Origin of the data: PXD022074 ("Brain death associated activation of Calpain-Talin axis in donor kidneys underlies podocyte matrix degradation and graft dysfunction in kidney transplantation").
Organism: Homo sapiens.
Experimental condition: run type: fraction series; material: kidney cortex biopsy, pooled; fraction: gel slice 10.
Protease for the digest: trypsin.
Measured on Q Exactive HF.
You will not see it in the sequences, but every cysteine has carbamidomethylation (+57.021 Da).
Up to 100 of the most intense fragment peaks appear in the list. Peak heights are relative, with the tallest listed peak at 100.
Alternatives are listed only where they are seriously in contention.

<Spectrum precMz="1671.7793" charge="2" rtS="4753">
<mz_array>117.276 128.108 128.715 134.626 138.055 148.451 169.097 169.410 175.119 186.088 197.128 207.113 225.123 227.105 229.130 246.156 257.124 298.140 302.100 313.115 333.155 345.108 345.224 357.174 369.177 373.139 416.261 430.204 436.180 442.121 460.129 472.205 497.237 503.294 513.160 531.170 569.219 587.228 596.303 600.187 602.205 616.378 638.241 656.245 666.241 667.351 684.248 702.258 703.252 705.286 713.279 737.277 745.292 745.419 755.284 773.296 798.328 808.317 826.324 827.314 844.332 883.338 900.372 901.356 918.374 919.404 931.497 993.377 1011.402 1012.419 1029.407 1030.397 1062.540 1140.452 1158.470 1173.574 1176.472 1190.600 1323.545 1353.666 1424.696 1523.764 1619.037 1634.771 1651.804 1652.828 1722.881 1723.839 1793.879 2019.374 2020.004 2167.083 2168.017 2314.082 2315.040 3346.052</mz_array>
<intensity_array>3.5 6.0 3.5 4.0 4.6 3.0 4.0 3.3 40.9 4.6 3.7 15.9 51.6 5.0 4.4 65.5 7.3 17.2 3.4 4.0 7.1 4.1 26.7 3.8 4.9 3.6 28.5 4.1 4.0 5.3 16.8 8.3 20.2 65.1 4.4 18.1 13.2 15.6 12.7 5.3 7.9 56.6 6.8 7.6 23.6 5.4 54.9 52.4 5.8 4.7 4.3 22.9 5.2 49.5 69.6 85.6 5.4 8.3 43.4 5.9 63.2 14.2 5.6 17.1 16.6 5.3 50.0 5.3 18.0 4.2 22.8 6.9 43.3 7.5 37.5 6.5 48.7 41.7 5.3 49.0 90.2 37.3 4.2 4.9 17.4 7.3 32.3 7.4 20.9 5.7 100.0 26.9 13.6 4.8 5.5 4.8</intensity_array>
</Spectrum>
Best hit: (+42.01)-LSGGDDDAAGQFFPEAAQVAYQMWELSAVAR
Confidence: 90%
Molecular formula: C148H216N38O49S; Mass error: +4.2 ppm; Share of listed intensity explained: 82%; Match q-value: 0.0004; Protein match: Annexin A6 (ANXA6, P08133); Protein positions: 320-350; Taxon: Homo sapiens; Neutral mass: 3341.544 Da; Residues whose order the peaks leave open: L1-G4, P14-E15
Annotated peaks:
y1	175.119
y2	246.156
y3	345.224
y4	416.261
y5	503.294
y6	616.378
y7	745.419
y8	931.497
y9	1062.540
y10	1190.600
y11	1353.666
y12	1424.696
y13	1523.764
y14	1651.804
y15	1722.881
y16	1793.879
y18	2020.004
y19	2167.083
b4	357.174
b5	472.205
b6	587.228
b7	702.258
b8	773.296
b9	844.332
b10	901.356
b11	1029.407
b12	1176.472
b13	1323.545
y2-NH3	229.130
y10-NH3	1173.574
b2-H2O	225.123
b6-H2O	569.219
b7-H2O	684.248
b8-H2O	755.284
b9-H2O	826.324
b10-H2O	883.338
b11-H2O	1011.402
b12-H2O	1158.470
a1	128.108
internal GQ	186.088
internal PE	227.105
internal AGQ	257.124
internal PEA	298.140
internal DDA	302.100
internal GQF	333.155
internal PEAA	369.177
internal PEAAQ	497.237
internal PEAAQV	596.303